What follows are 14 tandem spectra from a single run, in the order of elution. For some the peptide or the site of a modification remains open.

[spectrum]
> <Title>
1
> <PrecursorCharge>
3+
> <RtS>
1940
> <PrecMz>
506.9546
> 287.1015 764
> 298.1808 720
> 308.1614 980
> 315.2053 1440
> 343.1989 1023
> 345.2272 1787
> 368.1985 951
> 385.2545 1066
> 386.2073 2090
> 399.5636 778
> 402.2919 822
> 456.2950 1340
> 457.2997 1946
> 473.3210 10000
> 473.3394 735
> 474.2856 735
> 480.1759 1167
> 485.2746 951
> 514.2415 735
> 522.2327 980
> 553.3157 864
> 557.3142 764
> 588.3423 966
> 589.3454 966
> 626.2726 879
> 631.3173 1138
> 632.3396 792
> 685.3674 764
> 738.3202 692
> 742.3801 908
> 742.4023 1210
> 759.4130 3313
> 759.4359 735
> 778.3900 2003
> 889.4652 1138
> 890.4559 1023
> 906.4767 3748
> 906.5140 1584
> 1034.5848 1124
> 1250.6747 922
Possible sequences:
1. AAKDVKFGNDARVK [high]
Neutral mass: 1517.842 Da
Peak identities: 473.3210 is y4 | 588.3423 is y5 | 759.4130 is y7 | 906.4767 is y8 | 1034.5848 is y9 | 386.2073 is b4 | 485.2746 is b5 | 385.2545 is y3-NH3 | 456.2950 is y4-NH3 | 685.3674 is y6-NH3 | 742.3801 is y7-NH3 | 889.4652 is y8-NH3 | 368.1985 is b4-H2O | 298.1808 is b6-H2O²⁺ | 287.1015 is int. GND | 343.1989 is int. KDV

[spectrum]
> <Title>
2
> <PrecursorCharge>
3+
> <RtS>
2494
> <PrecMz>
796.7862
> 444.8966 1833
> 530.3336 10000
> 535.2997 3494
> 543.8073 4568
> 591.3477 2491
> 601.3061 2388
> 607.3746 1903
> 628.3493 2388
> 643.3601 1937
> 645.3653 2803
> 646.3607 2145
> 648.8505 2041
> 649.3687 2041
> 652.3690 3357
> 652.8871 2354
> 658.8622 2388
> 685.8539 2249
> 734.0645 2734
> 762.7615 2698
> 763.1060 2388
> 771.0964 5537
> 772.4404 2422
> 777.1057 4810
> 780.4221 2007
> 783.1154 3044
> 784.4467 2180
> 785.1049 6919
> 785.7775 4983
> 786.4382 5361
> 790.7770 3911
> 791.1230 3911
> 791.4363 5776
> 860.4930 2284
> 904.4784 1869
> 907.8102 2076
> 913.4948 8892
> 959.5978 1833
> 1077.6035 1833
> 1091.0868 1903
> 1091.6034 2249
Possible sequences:
1. LLSHRPVRDIDRERDLLER [high]
Neutral mass: 2387.337 Da
Peak identities: 530.3336 is y4 | 645.3653 is y5 | 543.8073 is y8²⁺ | 607.3746 is b5 | 959.5978 is b8 | 784.4467 is y6-NH3 | 913.4948 is y7-NH3 | 535.2997 is y8-NH3²⁺ | 648.8505 is y10-H2O²⁺ | 643.3601 is b11-NH3²⁺ | 790.7770 is p-H2O³⁺ | 791.1230 is p-NH3³⁺

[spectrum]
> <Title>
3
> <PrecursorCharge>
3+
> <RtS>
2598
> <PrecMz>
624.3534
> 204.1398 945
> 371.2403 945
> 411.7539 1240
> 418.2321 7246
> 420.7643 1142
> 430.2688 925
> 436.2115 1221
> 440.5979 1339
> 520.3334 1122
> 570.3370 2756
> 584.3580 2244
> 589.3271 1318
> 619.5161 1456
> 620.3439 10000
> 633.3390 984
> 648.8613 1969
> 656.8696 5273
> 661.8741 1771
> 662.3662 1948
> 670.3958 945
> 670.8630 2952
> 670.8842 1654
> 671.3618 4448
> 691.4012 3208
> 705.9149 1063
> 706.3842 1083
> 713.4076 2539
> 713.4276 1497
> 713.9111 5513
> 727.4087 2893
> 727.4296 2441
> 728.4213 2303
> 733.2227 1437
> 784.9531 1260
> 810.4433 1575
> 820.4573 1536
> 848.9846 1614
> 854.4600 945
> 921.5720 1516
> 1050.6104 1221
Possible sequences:
1. TLRQAIRVEGDTLPSSK [high]
Neutral mass: 1870.038 Da
Peak identities: 418.2321 is y4 | 371.2403 is b3 | 570.3370 is b5 | 620.3439 is b11²⁺ | 670.8630 is b12²⁺ | 727.4087 is b13²⁺ | 411.7539 is b7-NH3²⁺ | 921.5720 is b8-NH3 | 1050.6104 is b9-NH3 | 810.4433 is b15-H2O²⁺ | 854.4600 is b16-NH3²⁺ | 671.3618 is b12²⁺+i

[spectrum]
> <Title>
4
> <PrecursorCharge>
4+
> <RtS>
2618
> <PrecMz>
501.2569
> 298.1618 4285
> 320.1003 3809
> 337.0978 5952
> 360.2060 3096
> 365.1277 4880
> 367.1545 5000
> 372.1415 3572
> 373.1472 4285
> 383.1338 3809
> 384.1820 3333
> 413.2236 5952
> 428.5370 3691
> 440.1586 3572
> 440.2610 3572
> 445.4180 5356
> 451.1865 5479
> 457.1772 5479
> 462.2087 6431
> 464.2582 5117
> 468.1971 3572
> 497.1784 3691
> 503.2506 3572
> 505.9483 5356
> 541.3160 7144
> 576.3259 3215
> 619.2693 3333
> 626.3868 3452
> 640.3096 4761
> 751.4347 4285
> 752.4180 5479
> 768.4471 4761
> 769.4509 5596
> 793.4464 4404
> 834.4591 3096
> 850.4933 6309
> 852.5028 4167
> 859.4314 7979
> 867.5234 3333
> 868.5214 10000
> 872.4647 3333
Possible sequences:
1. TMASAAAGSNSWVQVKTHR [high]
Neutral mass: 2000.998 Da
Peak identities: 413.2236 is y3 | 541.3160 is y4 | 768.4471 is y6 | 867.5234 is y7 | 462.2087 is b5 | 751.4347 is y6-NH3 | 850.4933 is y7-NH3 | 373.1472 is b4-H2O

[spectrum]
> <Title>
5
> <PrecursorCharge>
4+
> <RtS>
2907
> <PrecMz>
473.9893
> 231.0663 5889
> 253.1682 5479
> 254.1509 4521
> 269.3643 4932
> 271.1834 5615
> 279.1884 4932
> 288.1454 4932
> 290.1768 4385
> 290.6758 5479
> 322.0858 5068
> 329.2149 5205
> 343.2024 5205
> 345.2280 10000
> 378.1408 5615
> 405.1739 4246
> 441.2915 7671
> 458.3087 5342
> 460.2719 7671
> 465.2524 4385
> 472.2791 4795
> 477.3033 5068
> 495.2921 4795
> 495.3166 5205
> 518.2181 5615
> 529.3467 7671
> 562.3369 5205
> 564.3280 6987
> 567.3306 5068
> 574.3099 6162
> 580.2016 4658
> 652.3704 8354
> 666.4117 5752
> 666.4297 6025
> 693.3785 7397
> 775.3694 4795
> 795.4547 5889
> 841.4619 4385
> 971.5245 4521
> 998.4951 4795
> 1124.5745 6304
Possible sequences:
1. KRGYSFDDEEHALGLR [high]
Neutral mass: 1891.928 Da
Peak identities: 345.2280 is y3 | 458.3087 is y4 | 529.3467 is y5 | 666.4117 is y6 | 795.4547 is y7 | 574.3099 is b5-H2O

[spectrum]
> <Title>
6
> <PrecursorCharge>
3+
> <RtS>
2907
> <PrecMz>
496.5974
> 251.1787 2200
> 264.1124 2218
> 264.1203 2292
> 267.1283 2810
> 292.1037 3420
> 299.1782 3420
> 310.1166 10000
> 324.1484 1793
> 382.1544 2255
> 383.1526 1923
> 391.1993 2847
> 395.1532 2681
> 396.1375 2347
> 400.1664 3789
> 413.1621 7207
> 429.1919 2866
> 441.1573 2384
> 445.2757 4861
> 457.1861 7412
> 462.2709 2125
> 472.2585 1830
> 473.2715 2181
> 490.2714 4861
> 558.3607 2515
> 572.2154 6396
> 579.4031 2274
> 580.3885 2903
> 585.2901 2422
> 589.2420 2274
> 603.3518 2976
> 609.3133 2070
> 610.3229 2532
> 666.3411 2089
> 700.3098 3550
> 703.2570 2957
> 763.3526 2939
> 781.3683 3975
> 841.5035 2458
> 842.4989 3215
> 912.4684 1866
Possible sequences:
1. MDGHFDKVLKQAV [high]
Neutral mass: 1486.770 Da
Peak identities: 445.2757 is y4 | 558.3607 is y5 | 441.1573 is b4 | 703.2570 is b6 | 413.1621 is a4

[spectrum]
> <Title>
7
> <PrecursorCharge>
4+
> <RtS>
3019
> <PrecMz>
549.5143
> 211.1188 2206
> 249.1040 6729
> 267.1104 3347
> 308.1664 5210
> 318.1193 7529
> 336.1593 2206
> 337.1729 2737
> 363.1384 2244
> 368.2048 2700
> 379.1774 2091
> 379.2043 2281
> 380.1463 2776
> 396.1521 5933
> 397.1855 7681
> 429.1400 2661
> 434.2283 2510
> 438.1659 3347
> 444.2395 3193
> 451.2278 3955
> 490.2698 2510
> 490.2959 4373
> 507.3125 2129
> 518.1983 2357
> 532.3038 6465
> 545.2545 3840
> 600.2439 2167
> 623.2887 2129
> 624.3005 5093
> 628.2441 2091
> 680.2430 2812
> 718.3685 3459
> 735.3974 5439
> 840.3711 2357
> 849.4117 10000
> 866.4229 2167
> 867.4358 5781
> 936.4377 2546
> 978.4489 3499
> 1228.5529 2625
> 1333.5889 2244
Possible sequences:
1. EQLALEHESYEMGEARFR [low]
Neutral mass: 2194.028 Da
Peak identities: 735.3974 is y6 | 368.2048 is y6²⁺ | 866.4229 is y7 | 623.2887 is y10²⁺ | 532.3038 is y4-NH3 | 718.3685 is y6-NH3 | 849.4117 is y7-NH3 | 978.4489 is y8-NH3 | 1228.5529 is y10-NH3 | 545.2545 is p-NH3⁴⁺ | 380.1463 is int. ESY | 396.1521 is int. EHE | 451.2278 is int. ALEH

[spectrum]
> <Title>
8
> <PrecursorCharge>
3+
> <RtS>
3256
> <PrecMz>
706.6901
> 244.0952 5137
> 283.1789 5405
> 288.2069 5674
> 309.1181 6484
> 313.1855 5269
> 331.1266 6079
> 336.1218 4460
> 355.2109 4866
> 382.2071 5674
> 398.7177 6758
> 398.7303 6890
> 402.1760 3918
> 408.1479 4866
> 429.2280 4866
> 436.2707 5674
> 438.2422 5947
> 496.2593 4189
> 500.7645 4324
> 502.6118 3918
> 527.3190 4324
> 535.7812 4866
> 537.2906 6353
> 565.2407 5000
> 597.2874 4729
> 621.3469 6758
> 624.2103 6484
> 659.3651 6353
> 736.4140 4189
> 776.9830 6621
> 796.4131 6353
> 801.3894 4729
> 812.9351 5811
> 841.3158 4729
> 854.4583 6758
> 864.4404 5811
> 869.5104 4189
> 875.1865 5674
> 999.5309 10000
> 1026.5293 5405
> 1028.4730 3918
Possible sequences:
1. GYDSAGLAVVDAEGHMTRLR [high]
Neutral mass: 2117.048 Da
Peak identities: 288.2069 is y2 | 999.5309 is y8 | 535.7812 is y9²⁺ | 812.9351 is y15²⁺ | 336.1218 is b3 | 659.3651 is y5-NH3 | 796.4131 is y6-NH3 | 398.7177 is y6-NH3²⁺ | 331.1266 is int. DSAG

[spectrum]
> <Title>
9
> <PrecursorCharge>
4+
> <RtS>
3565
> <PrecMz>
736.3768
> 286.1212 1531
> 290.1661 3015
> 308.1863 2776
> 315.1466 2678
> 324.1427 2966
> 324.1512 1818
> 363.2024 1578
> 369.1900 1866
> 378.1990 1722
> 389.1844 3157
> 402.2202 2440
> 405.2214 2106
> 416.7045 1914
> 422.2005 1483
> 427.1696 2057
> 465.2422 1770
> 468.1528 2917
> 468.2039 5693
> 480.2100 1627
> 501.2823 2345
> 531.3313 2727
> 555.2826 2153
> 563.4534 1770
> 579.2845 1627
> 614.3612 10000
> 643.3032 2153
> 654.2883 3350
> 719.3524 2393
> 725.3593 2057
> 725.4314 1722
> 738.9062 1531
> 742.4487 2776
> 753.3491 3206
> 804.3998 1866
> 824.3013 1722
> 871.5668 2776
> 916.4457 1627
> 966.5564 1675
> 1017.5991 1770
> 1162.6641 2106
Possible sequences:
1. C[Carbamidomethyl]AVHWVTPDGFPVWQEYKKPIQTR [high]
Neutral mass: 2941.478 Da
Peak identities: 614.3612 is y5 | 742.4487 is y6 | 1162.6641 is y9 | 738.9062 is y11²⁺ | 468.2039 is b4 | 654.2883 is b5 | 753.3491 is b6 | 725.4314 is y6-NH3 | 725.3593 is a6

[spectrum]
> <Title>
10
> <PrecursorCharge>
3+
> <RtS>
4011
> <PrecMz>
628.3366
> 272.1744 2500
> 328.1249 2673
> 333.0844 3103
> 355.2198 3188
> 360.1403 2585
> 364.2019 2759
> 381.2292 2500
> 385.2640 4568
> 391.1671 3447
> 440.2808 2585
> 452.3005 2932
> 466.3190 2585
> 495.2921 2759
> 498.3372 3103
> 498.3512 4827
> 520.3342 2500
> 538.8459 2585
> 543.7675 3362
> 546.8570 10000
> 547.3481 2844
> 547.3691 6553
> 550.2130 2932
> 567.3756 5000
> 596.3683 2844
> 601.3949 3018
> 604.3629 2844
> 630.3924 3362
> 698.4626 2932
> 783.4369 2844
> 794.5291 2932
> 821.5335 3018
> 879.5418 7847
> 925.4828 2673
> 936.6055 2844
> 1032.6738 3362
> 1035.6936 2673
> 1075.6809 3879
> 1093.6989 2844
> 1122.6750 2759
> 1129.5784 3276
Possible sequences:
1. AVMC[Carbamidomethyl]VDDPVIRELLPR [high]
Neutral mass: 1881.988 Da
Peak identities: 272.1744 is y2 | 498.3372 is y4 | 546.8570 is y9²⁺ | 604.3629 is y10²⁺ | 879.5418 is y7-NH3 | 440.2808 is y7-NH3²⁺ | 1075.6809 is y9-NH3

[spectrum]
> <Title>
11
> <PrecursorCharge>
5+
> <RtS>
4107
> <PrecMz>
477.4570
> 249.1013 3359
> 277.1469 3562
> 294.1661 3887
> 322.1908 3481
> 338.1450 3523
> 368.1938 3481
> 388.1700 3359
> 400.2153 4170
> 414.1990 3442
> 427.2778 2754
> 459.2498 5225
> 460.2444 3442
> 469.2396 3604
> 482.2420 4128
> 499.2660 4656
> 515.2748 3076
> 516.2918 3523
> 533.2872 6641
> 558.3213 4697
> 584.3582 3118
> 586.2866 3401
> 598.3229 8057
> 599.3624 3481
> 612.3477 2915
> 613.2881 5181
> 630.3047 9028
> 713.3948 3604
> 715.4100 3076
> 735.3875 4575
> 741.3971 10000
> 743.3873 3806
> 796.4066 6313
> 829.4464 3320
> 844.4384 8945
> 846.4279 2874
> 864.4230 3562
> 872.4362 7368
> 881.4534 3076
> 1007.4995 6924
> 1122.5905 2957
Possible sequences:
1. MNIRDLEYLVALAEHRHFR [very high]
Neutral mass: 2382.249 Da
Peak identities: 322.1908 is y2 | 459.2498 is y3 | 881.4534 is y6 | 533.2872 is y8²⁺ | 713.3948 is y17³⁺ | 515.2748 is b4 | 630.3047 is b5 | 743.3873 is b6 | 872.4362 is b7 | 598.3229 is y4-NH3 | 735.3875 is y5-NH3 | 368.1938 is y5-NH3²⁺ | 864.4230 is y6-NH3 | 613.2881 is b5-NH3 | 844.4384 is a7 | 338.1450 is int. AEH | 499.2660 is int. NIRD

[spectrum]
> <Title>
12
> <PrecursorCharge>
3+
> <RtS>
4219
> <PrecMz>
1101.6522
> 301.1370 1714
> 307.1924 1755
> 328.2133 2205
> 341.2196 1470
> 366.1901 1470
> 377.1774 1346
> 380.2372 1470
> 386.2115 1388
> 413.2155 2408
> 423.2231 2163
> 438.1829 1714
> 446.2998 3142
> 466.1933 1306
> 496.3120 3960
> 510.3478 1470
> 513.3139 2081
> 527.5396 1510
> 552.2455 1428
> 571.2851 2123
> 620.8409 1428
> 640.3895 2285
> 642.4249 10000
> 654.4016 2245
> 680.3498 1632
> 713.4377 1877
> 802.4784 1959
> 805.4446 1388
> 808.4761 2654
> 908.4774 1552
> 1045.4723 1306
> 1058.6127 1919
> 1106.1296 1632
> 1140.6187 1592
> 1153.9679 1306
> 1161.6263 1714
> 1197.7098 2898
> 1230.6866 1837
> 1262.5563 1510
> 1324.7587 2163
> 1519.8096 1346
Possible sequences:
1. LLGQTSVDRLLQLSQGQAVKGNQLLPVSLVK [low]
Neutral mass: 3301.935 Da
Peak identities: 446.2998 is y4 | 642.4249 is y6 | 1324.7587 is b12

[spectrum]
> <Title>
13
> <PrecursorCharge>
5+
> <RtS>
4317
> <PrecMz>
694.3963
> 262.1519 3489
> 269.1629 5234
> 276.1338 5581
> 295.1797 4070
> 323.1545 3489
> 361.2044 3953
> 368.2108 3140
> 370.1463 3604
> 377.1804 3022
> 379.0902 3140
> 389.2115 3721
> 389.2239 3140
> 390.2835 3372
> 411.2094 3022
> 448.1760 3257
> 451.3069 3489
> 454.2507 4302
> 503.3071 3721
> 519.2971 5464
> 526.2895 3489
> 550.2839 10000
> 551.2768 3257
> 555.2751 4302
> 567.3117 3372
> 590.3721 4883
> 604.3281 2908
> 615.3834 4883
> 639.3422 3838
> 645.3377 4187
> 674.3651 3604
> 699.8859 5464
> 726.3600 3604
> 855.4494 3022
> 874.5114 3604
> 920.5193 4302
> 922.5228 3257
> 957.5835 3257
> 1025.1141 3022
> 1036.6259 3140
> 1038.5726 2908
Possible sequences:
1. LFQLIIEDSVLTQQALLQQHLNKINPHSAR [low]
Neutral mass: 3466.945 Da
Peak identities: 922.5228 is y8 | 920.5193 is y16²⁺ | 389.2239 is b3 | 615.3834 is b5 | 550.2839 is y5-NH3 | 389.2115 is y7-NH3²⁺

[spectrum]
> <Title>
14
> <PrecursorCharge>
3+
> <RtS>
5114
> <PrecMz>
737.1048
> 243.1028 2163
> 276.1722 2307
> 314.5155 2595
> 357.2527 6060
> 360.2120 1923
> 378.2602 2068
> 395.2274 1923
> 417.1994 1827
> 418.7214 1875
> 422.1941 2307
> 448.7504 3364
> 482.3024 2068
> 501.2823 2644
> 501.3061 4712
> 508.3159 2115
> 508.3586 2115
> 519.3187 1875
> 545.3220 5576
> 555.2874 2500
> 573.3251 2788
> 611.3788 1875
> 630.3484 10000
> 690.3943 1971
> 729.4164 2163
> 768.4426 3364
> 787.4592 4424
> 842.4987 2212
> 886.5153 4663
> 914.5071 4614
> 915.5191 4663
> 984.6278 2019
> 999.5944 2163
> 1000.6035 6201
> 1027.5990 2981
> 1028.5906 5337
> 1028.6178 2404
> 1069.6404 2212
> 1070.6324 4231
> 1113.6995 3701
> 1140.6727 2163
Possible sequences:
1. IGSSRAITQLILNLVEGSPIK [high]
Neutral mass: 2208.293 Da
Peak identities: 357.2527 is y3 | 501.3061 is y5 | 630.3484 is y6 | 729.4164 is y7 | 842.4987 is y8 | 1069.6404 is y10 | 501.2823 is b5 | 914.5071 is b9 | 1027.5990 is b10 | 1140.6727 is b11 | 555.2874 is b6-NH3 | 768.4426 is b8-H2O | 448.7504 is b9-H2O²⁺ | 886.5153 is a9 | 999.5944 is a10

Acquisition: Protease used: trypsin.